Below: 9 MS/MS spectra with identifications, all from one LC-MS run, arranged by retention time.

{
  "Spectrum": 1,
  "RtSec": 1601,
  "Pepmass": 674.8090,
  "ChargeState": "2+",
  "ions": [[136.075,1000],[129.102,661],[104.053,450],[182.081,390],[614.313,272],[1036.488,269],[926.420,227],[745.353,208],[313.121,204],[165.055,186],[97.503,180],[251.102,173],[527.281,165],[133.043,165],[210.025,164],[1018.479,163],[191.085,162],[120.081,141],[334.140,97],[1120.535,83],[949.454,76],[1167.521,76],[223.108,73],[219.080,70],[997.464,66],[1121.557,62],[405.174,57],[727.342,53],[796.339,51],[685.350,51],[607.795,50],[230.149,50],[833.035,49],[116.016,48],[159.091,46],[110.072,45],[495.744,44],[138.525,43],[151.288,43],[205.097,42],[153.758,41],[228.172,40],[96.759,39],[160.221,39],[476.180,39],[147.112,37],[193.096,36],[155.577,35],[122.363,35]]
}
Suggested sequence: SAGLPTGTTSYMY
Conf.: 0.90
Alternative assignments: none found
Elemental formula: C59H89N13O21S; Stretches of unproven order: S1-T6, G7-T8, T9-S10
Peak identities: y(1) 182.08, y(2) 313.12, y(3) 476.18, b(6) 527.28, b(8) 685.35, b(11) 1036.49, b(12) 1167.52, b(11)-H2O 1018.48, int. SY-CO 223.11, int. SY 251.10, imm M 104.05, imm Y 136.08

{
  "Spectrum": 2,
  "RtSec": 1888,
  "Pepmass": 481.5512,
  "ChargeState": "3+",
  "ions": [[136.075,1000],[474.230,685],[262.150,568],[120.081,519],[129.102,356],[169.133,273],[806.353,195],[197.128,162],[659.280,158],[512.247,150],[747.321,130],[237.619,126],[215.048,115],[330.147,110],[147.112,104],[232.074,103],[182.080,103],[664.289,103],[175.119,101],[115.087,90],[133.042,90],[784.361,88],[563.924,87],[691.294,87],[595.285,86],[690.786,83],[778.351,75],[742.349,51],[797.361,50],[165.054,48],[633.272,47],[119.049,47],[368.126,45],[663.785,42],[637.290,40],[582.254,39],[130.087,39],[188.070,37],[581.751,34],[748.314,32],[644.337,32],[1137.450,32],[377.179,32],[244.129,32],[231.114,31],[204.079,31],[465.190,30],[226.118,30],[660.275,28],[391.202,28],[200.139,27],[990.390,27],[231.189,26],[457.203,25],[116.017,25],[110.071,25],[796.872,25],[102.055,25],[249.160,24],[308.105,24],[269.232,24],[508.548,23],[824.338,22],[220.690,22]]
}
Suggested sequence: KYGYM[Oxidation]FYPDSR
Conf.: 0.98
Alternative assignments: none found
Elemental formula: C67H91N15O19S; Stretches of unproven order: K1-Y4
Peak identities: y(1) 175.12, y(2) 262.15, y(3) 377.18, y(4) 474.23, y(4) 2+ 237.62, y(5) 637.29, y(6) 784.36, b(4) 512.25, b(5) 659.28, b(5) 2+ 330.15, b(6) 806.35, y(4)-NH3 457.20, b(5)-CH4SO 595.29, b(6)-CH4SO 742.35, int. GYM[Oxidation] 368.13, imm F 120.08, imm Y 136.08

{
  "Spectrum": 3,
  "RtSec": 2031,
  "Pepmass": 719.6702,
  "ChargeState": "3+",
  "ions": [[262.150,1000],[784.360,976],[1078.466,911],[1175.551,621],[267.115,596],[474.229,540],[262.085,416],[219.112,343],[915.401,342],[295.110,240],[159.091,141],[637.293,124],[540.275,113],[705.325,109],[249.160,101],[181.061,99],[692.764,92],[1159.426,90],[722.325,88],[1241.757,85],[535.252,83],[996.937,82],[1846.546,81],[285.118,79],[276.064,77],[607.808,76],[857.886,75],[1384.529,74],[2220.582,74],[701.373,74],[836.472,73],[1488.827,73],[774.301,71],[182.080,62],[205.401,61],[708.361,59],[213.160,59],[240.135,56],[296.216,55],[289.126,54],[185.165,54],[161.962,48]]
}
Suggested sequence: RSLSTYKNEYMFYPDSR
Conf.: 0.90
Alternative assignments: none found
Elemental formula: C96H141N25O30S; Stretches of unproven order: R1-Y6, K7-E9, P14-D15, S16-R17
Peak identities: y(2) 262.15, y(4) 474.23, y(5) 637.29, y(6) 784.36, y(7) 915.40, y(8) 1078.47, b(6) 708.36, b(9) 2+ 540.28, int. YM-CO 267.12, int. YM 295.11, int. YKNE 535.25

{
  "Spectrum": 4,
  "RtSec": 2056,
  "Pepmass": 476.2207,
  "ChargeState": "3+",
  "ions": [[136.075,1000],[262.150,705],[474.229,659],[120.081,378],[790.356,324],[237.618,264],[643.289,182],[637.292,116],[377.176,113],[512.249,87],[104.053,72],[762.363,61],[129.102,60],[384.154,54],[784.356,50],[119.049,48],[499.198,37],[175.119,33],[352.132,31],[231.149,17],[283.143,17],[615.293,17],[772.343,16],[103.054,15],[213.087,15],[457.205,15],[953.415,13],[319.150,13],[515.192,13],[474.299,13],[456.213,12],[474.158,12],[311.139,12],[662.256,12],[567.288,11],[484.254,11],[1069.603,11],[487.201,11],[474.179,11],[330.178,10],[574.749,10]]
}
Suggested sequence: KYGYMFYPDSR
Conf.: 0.98
Alternative assignments: none found
Elemental formula: C67H91N15O18S; Stretches of unproven order: K1-Y4
Peak identities: y(1) 175.12, y(2) 262.15, y(3) 377.18, y(4) 474.23, y(4) 2+ 237.62, y(5) 637.29, y(5) 2+ 319.15, y(6) 784.36, b(4) 512.25, b(5) 643.29, b(6) 790.36, b(7) 953.42, y(4)-NH3 457.21, b(6)-H2O 772.34, a(4) 484.25, a(5) 615.29, a(6) 762.36, int. PD 213.09, int. FY-CO 283.14, int. FY 311.14, int. GYM 352.13, int. YGY 384.15, int. GYMF 499.20, int. YGYM 515.19, imm M 104.05, imm F 120.08, imm Y 136.08

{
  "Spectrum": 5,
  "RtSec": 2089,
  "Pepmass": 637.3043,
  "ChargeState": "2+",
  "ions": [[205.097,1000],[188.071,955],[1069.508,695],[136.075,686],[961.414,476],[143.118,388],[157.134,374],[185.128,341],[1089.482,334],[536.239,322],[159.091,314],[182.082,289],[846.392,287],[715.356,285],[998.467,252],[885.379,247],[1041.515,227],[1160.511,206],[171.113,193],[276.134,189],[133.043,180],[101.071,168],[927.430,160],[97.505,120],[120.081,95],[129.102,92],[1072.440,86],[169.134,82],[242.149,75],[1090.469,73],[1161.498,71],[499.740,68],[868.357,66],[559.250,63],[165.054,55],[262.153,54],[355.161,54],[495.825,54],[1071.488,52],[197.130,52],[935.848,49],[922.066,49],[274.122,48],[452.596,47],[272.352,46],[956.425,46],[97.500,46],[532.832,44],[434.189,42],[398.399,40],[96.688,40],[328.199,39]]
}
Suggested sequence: LAQDMRPDAAW
Conf.: 0.99
Alternative assignments: none found
Elemental formula: C55H84N16O17S; Stretches of unproven order: P7-D8
Peak identities: y(1) 205.10, y(2) 276.13, y(7) 846.39, y(8) 961.41, y(9) 1089.48, y(10) 1160.51, b(2) 185.13, b(5) 559.25, b(6) 715.36, b(8) 927.43, b(9) 998.47, b(9) 2+ 499.74, b(10) 1069.51, y(9)-NH3 1072.44, y(9)-H2O 2+ 536.24, a(2) 157.13, a(10) 1041.52, int. PDAA 355.16, imm Q 101.07, imm W 159.09

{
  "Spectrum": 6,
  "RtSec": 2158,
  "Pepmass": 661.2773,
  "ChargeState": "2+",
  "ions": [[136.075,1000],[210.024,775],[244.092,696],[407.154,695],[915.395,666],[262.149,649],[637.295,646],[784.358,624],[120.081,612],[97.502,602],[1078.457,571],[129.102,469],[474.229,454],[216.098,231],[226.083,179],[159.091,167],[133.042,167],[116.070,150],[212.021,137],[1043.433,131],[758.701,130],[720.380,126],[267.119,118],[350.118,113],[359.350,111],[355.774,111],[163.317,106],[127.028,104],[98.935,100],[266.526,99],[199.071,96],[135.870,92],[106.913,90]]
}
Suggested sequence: NEYMFYPDSR
Conf.: 0.98
Alternative assignments: none found
Elemental formula: C59H80N14O19S; Stretches of unproven order: N1-E2, P7-D8, S9-R10
Peak identities: y(2) 262.15, y(4) 474.23, y(5) 637.30, y(6) 784.36, y(7) 915.40, y(8) 1078.46, b(2) 244.09, b(3) 407.15, b(2)-H2O 226.08, a(2) 216.10, imm F 120.08, imm Y 136.08

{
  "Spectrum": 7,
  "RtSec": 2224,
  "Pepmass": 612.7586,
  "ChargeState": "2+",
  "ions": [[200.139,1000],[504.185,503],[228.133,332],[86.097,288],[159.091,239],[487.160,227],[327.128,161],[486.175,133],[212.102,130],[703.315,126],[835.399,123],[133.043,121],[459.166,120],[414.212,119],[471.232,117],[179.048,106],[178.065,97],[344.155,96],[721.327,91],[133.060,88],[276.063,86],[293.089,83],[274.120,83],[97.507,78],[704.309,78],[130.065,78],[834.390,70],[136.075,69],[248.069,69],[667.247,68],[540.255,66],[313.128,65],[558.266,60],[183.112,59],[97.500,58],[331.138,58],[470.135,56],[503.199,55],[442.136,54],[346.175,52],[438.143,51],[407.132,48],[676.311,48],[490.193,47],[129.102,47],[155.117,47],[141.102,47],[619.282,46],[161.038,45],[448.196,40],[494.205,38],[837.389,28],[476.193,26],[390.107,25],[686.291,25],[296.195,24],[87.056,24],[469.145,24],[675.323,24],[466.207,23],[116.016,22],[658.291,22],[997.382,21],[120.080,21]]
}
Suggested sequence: NIWGSYPNNCG
Conf.: 0.99
Alternative assignments: none found
Elemental formula: C53H73N15O17S; Stretches of unproven order: N1-I2, C10-G11
Peak identities: y(2) 179.05, y(3) 293.09, y(4) 407.13, y(5) 504.19, y(6) 667.25, y(9) 997.38, b(2) 228.13, b(3) 414.21, b(4) 471.23, b(5) 558.27, b(6) 721.33, y(2)-H2O 161.04, y(3)-NH3 276.06, y(4)-NH3 390.11, y(5)-NH3 487.16, b(5)-H2O 540.26, b(6)-H2O 703.32, a(1) 87.06, a(2) 200.14, int. PN 212.10, int. WGS-H2O 313.13, int. WGS 331.14, int. WGSY 494.21, imm L/I 86.10, imm Y 136.08, imm W 159.09

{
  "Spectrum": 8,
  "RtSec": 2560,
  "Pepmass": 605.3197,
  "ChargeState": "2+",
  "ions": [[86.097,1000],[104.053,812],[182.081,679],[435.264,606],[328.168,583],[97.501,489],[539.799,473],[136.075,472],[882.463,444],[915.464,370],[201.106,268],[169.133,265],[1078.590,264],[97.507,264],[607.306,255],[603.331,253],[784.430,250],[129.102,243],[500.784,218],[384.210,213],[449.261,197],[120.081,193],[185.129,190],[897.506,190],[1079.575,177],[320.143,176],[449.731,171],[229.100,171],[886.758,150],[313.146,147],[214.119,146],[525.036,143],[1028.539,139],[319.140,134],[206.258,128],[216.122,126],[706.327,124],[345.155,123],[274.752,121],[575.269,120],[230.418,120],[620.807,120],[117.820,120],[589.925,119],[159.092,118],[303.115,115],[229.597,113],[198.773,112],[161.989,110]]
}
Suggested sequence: MPVFKPTNIY
Conf.: 0.90
Alternative assignments: none found
Elemental formula: C58H88N12O14S; Stretches of unproven order: F4-K5, P6-N8
Peak identities: y(1) 182.08, y(5) 607.31, y(7) 882.46, y(9) 1078.59, y(9) 2+ 539.80, b(2) 229.10, b(3) 328.17, b(5) 603.33, b(8) 915.46, b(8)-NH3 2+ 449.73, a(2) 201.11, imm L/I 86.10, imm M 104.05, imm F 120.08, imm Y 136.08

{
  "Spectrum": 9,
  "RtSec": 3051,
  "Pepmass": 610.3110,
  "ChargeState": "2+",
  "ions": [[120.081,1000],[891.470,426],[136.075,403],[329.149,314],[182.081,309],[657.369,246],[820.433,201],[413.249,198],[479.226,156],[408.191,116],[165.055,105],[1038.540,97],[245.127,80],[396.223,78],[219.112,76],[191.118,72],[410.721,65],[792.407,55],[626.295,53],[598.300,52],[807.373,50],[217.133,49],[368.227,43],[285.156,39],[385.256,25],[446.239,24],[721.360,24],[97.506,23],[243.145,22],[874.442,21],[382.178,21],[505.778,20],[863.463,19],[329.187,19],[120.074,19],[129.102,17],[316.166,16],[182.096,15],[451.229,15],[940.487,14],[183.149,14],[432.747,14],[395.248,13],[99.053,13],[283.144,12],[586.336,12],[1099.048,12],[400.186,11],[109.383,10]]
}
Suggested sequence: KNAVPFYAFY
Conf.: 0.95
Alternative assignments: none found
Elemental formula: C62H82N12O14; Stretches of unproven order: K1-N2, A3-V4, P5-F6
Peak identities: y(1) 182.08, y(2) 329.15, y(3) 400.19, y(6) 807.37, b(2) 243.15, b(4) 413.25, b(6) 657.37, b(6) 2+ 329.19, b(7) 820.43, b(7) 2+ 410.72, b(8) 891.47, b(8) 2+ 446.24, b(9) 1038.54, y(3)-H2O 382.18, b(4)-NH3 396.22, b(8)-NH3 874.44, a(4) 385.26, int. AF-CO 191.12, int. PF-CO 217.13, int. AF 219.11, int. PF 245.13, int. NAV 285.16, int. PFY 408.19, int. PFYA 479.23, int. PFYAF 626.30, imm F 120.08, imm Y 136.08

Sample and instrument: Bottom-up proteomic characterization of crude venom from the Amazonian scorpion Tityus metuendus, part of a comparison of venoms from three Amazonian scorpion species with Tityus serrulatus as reference. This dataset holds a single run of T. metuendus venom digested with the multi-enzymatic limited digestion (MELD) protocol. Venom (10 µg) reduced, alkylated, digested with trypsin/Glu-C/chymotrypsin at high and low ratios (MELD), pooled; nanoLC (HSS T3 C18) on Q Exactive Plus, positive mode, Top12 DDA. Experimental condition: organism: Tityus metuendus; material: crude soluble venom; extract: multi-enzymatic limited digestion (trypsin, Glu-C, chymotrypsin); method: nanoLC-MS/MS, Q Exactive Plus, positive mode, DDA Top12. MS2 fragmentation method: HCD.